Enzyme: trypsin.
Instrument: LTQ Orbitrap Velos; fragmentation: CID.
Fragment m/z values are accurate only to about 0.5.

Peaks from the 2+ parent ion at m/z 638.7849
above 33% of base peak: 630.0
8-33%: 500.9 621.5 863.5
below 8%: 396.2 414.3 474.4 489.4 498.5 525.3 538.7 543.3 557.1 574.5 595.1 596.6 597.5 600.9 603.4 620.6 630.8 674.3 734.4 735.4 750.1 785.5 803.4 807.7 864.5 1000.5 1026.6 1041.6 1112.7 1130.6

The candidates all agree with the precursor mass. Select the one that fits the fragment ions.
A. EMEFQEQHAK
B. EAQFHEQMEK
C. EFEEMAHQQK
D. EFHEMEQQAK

(D)

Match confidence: 99%
Fragment matches:
* 474.4 = y4
* 603.4 = y5 +E
* 734.4 = y6 +M
* 863.5 = y7 +E
* 500.9 = y8^2+ +H
* 574.5 = y9^2+ +F
* 674.3 = b5
* 803.4 = b6 +E
* 396.2 = b3-H2O
* 525.3 = b4-H2O
* 630.0 = prec-H2O^2+
* 735.4 = y6 M+1
* 864.5 = y7 M+1